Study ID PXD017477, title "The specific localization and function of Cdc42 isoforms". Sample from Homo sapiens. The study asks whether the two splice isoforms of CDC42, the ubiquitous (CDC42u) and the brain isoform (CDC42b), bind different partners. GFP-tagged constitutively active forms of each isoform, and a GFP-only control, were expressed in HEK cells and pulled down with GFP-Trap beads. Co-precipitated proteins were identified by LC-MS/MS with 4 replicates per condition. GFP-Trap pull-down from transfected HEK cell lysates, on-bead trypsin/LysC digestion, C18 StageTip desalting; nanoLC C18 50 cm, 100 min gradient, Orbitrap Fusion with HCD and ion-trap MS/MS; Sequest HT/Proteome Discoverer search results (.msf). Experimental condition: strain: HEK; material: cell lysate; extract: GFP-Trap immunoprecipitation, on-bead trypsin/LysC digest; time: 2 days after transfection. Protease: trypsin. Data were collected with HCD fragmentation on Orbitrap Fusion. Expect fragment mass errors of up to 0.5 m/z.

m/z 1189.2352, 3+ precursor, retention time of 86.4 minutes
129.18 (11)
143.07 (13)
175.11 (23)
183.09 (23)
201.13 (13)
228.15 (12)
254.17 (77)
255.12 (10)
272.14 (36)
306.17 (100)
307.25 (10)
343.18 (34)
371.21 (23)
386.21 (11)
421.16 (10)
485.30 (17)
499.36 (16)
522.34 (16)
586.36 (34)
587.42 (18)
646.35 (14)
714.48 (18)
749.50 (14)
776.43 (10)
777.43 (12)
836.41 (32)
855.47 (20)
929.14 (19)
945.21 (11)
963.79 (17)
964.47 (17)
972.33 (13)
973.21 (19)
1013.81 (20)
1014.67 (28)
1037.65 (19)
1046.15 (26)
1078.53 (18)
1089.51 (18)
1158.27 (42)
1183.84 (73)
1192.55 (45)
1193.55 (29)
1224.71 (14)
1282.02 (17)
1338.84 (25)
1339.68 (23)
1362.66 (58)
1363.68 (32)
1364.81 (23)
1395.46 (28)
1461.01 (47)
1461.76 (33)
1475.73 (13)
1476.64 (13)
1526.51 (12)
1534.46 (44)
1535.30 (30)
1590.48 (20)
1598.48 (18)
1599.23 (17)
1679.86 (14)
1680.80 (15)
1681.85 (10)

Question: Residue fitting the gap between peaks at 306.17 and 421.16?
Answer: A gap of 114.99 fits aspartate (D), residue mass 115.03.

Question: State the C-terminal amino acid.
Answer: R, arginine.

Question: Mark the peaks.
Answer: 306.17 (y(2)), 254.17 (b(3)-H2O), 1362.66 (y(12)), 1461.01 (y(25)++), 1192.55 (y(10)), 1534.46 (y(26)++), 272.14 (b(3)), 1363.68 (y(12) M+1), 836.41 (y(7)), 1193.55 (y(10) M+1), 1395.46 (y(24)++), 1046.15 (b(18)++), 1338.84 (y(23)++), 183.09 (b(2)-H2O), 175.11 (y(1)), 371.21 (b(4)), 855.47 (y(15)++ or b(15)++), 929.14 (y(16)++ or b(16)++), 1598.48 (y(27)++), 1078.53 (y(9)), 964.47 (y(8)), 1282.02 (y(22)++), 522.34 (y(4)), 499.36 (b(5)), 646.35 (b(6)), 1224.71 (y(21)++), 749.50 (y(6) or a(7)), 1475.73 (y(13)), 1476.64 (y(13) M+1), 201.13 (b(2)), 777.43 (b(7)), 421.16 (y(3))

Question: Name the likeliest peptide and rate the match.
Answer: LSAVQFMLNNHTSEHFSFLGINNQSNLTDMR
Confidence in the match: 0.99

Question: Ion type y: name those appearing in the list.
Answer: y1, y2, y3, y4, y7, y8, y9, y10, y12, y13, y21, y22, y23, y24, y25, y26 and y27.

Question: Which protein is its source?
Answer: Exportin-7 (XPO7, Q9UIA9), residues 633 to 663.

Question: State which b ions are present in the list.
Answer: b2, b3, b4, b5, b6, b7 and b18.